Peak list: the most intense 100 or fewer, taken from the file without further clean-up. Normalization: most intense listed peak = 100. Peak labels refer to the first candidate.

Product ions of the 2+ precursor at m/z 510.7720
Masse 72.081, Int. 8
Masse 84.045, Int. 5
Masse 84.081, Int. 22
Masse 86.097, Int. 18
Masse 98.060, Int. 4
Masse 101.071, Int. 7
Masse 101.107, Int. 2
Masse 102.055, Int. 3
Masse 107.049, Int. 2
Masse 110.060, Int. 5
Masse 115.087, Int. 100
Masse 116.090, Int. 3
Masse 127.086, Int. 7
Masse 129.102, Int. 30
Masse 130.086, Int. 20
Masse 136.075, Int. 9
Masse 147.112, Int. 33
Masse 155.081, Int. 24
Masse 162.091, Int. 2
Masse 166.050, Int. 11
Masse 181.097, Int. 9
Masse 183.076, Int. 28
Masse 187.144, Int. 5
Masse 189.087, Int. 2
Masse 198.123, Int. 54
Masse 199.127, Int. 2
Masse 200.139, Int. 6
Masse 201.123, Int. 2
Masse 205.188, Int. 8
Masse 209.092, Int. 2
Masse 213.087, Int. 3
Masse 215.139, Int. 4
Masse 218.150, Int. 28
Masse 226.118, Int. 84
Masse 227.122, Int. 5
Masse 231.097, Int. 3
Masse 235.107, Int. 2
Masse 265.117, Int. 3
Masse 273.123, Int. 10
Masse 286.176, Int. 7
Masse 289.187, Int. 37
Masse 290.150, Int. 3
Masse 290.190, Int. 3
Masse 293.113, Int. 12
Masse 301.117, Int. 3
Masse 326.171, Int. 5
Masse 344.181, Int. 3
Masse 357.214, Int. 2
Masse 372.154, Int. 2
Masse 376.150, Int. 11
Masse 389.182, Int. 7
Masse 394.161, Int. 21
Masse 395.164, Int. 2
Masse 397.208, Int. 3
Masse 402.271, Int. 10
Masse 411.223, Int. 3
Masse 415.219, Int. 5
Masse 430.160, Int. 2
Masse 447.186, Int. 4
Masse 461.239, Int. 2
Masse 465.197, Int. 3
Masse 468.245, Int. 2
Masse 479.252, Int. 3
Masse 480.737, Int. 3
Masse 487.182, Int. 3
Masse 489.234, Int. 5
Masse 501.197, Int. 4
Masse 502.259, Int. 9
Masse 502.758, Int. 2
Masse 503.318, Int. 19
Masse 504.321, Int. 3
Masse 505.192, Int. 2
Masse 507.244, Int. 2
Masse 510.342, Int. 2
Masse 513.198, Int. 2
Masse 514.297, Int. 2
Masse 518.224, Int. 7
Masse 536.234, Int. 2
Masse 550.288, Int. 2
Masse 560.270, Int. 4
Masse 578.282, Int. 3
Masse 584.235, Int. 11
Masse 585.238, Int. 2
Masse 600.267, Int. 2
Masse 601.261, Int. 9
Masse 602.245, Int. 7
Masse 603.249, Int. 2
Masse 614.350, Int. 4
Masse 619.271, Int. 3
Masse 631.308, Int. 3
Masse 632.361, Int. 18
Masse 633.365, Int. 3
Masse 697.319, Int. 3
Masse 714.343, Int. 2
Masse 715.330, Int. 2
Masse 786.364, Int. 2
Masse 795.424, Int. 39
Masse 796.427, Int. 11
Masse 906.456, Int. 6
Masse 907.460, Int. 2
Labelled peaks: y1 +K = 147.112, y2 +A = 218.150, y3 +A = 289.187, y4 +I = 402.271, y5 +T = 503.318, y6 +E = 632.361, y7 +Y = 795.424, b1 +[+26.0157]-A = 98.060, b2 +Q = 226.118, b3 +Y = 389.182, b4 +E = 518.224, b5 +T = 619.271, y1-H2O = 129.102, y1-NH3 = 130.086, y2-H2O = 200.139, y2-NH3 = 201.123, y6-H2O = 614.350, y8-NH3 = 906.456, b2-NH3 = 209.092, b3-NH3 = 372.154, b4-NH3 = 501.197, b5-H2O = 601.261, b5-NH3 = 602.245, b6-H2O = 714.343, b6-NH3 = 715.330, b7-NH3 = 786.364, a2 = 198.123, precursor-NH3^2 = 502.259, int(TI-CO) = 187.144, int(ET-H2O) = 213.087, int(TI) = 215.139, int(ET) = 231.097, int(YE-CO) = 265.117, int(TIA) = 286.176, int(YE) = 293.113, int(ETI-H2O) = 326.171, int(ETI) = 344.181, int(TIAA) = 357.214, int(YET-H2O) = 376.150, int(YET) = 394.161, int(ETIA) = 415.219, int(YETI) = 507.244, imm(E-H2O) = 84.045, imm(K-NH3) = 84.081, imm(L/I) = 86.097, imm(Q) = 101.071, imm(K) = 101.107, imm(E) = 102.055, imm(Y) = 136.075, a2 13C = 199.127, b2 13C = 227.122, y3 13C = 290.190, int(YET) 13C = 395.164, precursor-NH3^2 13C = 502.758, y5 13C = 504.321, b5-NH3 13C = 603.249, y6 13C = 633.365, y7 13C = 796.427, y8-NH3 13C = 907.460
Proposed peptide: [+26.0157]-AQYETIAAK - 0.85
Theoretical neutral mass: 1019.5288 Da | Explained intensity: 68% | Bonds covered: 8 of 8 | From protein: Desmin (Des, P31001) | Position in protein: 278-286 | Organism: Mus musculus | Order taken from the database: none

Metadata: Species of origin: Mus musculus. Protease used: trypsin. For these measurements the instrument was Q Exactive and fragmentation was done by HCD.